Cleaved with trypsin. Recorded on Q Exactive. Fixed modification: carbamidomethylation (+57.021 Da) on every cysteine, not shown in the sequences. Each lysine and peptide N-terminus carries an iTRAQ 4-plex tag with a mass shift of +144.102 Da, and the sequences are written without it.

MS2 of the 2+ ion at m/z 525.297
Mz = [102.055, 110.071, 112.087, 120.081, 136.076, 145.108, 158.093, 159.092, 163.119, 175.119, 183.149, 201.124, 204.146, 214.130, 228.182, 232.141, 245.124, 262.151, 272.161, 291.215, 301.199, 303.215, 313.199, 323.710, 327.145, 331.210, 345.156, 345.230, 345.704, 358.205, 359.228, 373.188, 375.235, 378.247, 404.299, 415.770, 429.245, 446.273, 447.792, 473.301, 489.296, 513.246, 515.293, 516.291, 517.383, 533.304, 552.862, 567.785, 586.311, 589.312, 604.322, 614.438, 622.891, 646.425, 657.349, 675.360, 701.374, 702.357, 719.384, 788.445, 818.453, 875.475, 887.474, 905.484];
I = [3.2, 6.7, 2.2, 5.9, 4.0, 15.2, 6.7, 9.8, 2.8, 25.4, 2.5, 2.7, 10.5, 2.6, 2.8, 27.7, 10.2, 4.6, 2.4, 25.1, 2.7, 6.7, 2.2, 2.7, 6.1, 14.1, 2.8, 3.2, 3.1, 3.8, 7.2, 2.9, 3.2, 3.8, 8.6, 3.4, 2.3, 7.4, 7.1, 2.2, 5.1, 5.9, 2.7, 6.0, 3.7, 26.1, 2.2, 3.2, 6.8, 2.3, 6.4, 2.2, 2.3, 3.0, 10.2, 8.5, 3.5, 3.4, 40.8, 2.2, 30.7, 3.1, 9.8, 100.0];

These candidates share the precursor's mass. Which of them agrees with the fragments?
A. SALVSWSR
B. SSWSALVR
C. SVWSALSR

Choose C, SVWSALSR.

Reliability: secure
Ions assigned:
ion	m/z
y1	175.119
y2	262.151
y3	375.235
y4	446.273
y5	533.304
y6	719.384
y7	818.453
b1	232.141
b2	331.210
b4	604.322
b5	675.360
b6	788.445
b7	875.475
y1-NH3	158.093
y2-NH3	245.124
y3-NH3	358.205
y4-NH3	429.245
y5-H2O	515.293
y6-H2O	701.374
y6-NH3	702.357
b2-H2O	313.199
b4-H2O	586.311
b5-H2O	657.349
a1	204.146
a2	303.215
a3	489.296
precursor-H2O²⁺	516.291
int. LS	201.124
int. SAL	272.161
int. WSA-H2O	327.145
int. WSA	345.156
int. VWS	373.188
R-NH3 immonium	112.087
W immonium	159.092
cleaved tag	145.108